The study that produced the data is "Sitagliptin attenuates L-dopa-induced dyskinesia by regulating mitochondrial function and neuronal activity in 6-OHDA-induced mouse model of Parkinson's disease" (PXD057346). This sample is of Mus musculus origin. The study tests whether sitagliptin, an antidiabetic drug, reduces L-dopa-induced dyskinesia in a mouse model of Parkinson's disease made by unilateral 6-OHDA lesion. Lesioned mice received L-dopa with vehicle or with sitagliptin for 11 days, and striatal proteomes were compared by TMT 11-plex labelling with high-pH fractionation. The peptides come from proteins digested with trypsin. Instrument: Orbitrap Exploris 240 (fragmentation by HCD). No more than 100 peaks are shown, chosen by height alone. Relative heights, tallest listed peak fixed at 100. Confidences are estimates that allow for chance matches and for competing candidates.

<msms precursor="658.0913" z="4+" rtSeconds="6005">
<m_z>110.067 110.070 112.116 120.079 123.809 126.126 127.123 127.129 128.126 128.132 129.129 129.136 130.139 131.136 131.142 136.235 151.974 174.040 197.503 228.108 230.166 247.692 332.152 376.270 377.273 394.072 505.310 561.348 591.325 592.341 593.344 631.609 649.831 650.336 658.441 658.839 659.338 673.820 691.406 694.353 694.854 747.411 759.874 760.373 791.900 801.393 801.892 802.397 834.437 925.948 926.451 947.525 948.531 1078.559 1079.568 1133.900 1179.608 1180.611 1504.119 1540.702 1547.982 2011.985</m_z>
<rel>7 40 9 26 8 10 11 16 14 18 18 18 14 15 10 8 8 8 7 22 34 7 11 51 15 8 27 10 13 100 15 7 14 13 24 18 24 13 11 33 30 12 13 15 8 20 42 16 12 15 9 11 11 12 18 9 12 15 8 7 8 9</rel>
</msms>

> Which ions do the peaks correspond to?
592.341 y3, 376.270 y1, 110.070 immonium H, 230.166 tag ion, 694.353 b11 2+, 694.854 b11 2+ isotope, 505.310 y2, 120.079 immonium F, 801.393 b13-H2O 2+, 129.129 tag reporter, 129.136 tag reporter, 128.132 tag reporter, 127.129 tag reporter, 131.136 tag reporter, 1180.611 b9 isotope, 760.373 b12 2+ isotope, 377.273 y1 isotope, 593.344 y3 isotope, 128.126 tag reporter, 649.831 b10-H2O 2+, 130.139 tag reporter, 650.336 b10-H2O 2+ isotope, 759.874 b12 2+, 1078.559 b8, 1179.608 b9, 834.437 b6, 747.411 b5, 127.123 tag reporter, 691.406 y4, 947.525 b7, 948.531 b7 isotope, 126.126 tag reporter, 131.142 tag reporter, 561.348 b3, 2011.985 y16

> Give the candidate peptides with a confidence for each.
- (tmt)-LAFGESLMTHAMTFTAVSEK(tmt), probability 99%

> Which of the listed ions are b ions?
b3, b5, b6, b7, b8, b9, b11 and b12.

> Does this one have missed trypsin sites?
No site was missed.